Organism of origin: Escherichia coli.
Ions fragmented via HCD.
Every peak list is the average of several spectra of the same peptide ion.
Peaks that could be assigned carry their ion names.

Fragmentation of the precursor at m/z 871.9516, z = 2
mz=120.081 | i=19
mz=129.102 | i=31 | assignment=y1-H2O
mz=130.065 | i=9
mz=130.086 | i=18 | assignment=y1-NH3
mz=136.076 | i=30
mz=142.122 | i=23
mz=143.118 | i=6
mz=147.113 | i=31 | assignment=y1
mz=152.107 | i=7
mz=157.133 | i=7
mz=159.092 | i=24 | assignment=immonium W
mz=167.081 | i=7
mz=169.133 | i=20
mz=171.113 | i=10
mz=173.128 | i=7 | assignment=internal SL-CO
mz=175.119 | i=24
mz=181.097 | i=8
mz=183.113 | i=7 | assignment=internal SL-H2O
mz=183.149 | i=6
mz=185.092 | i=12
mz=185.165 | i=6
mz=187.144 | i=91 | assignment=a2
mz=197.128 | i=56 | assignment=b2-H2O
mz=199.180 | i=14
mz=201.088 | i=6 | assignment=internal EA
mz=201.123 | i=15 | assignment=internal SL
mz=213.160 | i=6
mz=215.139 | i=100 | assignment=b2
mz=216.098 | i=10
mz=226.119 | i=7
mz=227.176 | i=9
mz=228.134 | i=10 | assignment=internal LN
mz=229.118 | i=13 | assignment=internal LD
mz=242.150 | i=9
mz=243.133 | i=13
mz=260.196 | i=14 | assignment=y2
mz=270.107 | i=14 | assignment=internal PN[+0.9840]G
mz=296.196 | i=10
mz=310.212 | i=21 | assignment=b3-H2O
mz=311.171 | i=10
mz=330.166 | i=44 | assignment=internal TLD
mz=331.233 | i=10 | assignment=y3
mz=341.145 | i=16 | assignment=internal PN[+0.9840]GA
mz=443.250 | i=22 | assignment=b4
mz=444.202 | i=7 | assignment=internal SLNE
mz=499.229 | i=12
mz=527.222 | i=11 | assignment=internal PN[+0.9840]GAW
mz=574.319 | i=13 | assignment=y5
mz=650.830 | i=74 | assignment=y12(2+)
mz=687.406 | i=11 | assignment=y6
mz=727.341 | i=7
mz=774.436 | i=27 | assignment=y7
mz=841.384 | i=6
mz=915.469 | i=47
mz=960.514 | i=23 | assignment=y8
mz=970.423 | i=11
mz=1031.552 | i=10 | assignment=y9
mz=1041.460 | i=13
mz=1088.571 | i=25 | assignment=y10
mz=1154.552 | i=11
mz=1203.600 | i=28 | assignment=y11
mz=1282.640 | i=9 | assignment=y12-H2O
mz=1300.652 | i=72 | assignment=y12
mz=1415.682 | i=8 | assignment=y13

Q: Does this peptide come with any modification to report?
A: Yes. What should be reported: deamidation on N6.

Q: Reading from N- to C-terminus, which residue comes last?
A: Lysine [K].

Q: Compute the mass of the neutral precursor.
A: 1741.889 Da, which is the difference m/z − 1.00728 multiplied by 2.

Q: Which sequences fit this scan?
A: ITLDPN[+0.9840]GAWSLNEAIK (0.99)

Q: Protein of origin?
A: Glucarate dehydratase (gudD, P0AES2), residues 232 to 247.